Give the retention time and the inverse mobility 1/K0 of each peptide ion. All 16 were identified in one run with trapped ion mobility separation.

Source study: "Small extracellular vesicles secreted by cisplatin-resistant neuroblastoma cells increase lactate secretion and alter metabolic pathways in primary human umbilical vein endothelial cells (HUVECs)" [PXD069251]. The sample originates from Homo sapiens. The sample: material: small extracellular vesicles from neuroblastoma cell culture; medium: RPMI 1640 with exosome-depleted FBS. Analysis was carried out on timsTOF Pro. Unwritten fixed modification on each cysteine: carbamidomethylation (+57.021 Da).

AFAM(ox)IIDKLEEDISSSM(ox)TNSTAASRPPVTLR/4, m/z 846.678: 48.2 min, 1/K0 1.028
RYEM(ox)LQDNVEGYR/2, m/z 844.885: 19.2 min, 1/K0 1.049
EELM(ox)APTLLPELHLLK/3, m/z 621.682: 48.2 min, 1/K0 0.910
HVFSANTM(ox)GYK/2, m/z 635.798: 12.6 min, 1/K0 0.928
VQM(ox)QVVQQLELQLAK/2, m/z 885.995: 38.6 min, 1/K0 1.126
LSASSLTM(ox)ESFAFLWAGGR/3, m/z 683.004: 55.4 min, 1/K0 0.932
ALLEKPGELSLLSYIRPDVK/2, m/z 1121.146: 44.3 min, 1/K0 1.274
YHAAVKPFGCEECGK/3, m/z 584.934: 13.2 min, 1/K0 0.865
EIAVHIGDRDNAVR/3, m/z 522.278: 17.3 min, 1/K0 0.816
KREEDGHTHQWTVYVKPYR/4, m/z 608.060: 15.6 min, 1/K0 0.880
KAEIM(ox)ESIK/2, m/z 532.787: 10.6 min, 1/K0 0.835
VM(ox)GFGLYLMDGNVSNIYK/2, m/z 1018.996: 49.2 min, 1/K0 1.182
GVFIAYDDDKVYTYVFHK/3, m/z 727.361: 40.1 min, 1/K0 0.953
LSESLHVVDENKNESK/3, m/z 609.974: 14.2 min, 1/K0 0.853
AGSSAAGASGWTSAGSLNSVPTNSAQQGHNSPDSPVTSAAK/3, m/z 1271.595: 27.5 min, 1/K0 1.066
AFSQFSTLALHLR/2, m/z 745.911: 38.8 min, 1/K0 1.062